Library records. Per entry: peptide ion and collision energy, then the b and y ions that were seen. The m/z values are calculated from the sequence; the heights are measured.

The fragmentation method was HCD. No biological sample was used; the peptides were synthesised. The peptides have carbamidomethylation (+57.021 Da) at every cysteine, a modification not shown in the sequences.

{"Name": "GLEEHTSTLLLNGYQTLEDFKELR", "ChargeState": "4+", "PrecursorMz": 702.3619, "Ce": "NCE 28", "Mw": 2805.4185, "mz": [171.113, 175.119, 288.203, 300.155, 346.708, 417.246, 428.196, 484.738, 525.285, 538.270, 541.280, 545.341, 575.809, 575.965, 597.822, 613.660, 639.838, 667.305, 683.354, 692.409, 721.370, 749.880, 806.902, 863.444, 919.986, 936.479, 968.468, 976.528, 1049.563, 1081.552, 1150.610, 1194.636, 1278.669], "height": [3, 4, 8, 2, 5, 3, 4, 20, 3, 6, 19, 2, 11, 7, 6, 2, 15, 2, 6, 6, 16, 50, 100, 48, 13, 8, 39, 3, 5, 32, 6, 4, 2], "annotation": ["b(2)", "y(1)", "y(2)", "b(3)", "y(5) 2+", "y(3)", "b(8) 2+", "b(9) 2+", "y(8) 2+", "y(13) 3+", "b(10) 2+", "y(4)", "y(9) 2+", "y(14) 3+", "b(11) 2+", "y(15) 3+", "y(10) 2+", "b(6)", "b(13) 2+", "y(5)", "y(11) 2+", "y(12) 2+", "y(13) 2+", "y(14) 2+", "y(15) 2+", "y(7)", "b(9)", "y(16) 2+", "y(8)", "b(10)", "y(9)", "b(11)", "y(10)"]}

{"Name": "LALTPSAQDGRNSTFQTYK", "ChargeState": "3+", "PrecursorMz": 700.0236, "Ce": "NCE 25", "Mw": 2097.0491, "mz": [147.113, 185.128, 298.213, 310.176, 399.260, 411.224, 601.302, 656.336, 686.351, 722.844, 758.363, 787.398, 801.879, 850.405, 900.929, 957.471, 992.990, 1201.596], "height": [2, 15, 8, 1, 10, 1, 6, 2, 1, 1, 2, 1, 5, 100, 28, 26, 9, 1], "annotation": ["y(1)", "b(2)", "b(3)", "y(2)", "b(4)", "y(3)", "y(10) 2+", "b(13) 2+", "y(5)", "y(12) 2+", "y(13) 2+", "y(6)", "y(14) 2+", "y(15) 2+", "y(16) 2+", "y(17) 2+", "y(18) 2+", "y(10)"]}

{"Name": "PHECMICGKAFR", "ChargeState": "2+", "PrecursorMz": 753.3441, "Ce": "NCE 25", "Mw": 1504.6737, "mz": [175.119, 235.119, 322.187, 364.162, 393.224, 524.192, 578.341, 636.288, 655.233, 704.818, 738.372, 768.317, 851.456, 928.347, 982.496, 1113.464, 1142.527, 1184.501, 1271.569, 1331.569, 1408.628], "height": [10, 73, 5, 17, 12, 8, 9, 22, 7, 100, 21, 13, 15, 4, 8, 7, 40, 3, 73, 4, 3], "annotation": ["y(1)", "b(2)", "y(2)", "b(3)", "y(3)", "b(4)", "y(5)", "y(10) 2+", "b(5)", "y(11) 2+", "y(6)", "b(6)", "y(7)", "b(7)", "y(8)", "b(9)", "y(9)", "b(10)", "y(10)", "b(11)", "y(11)"]}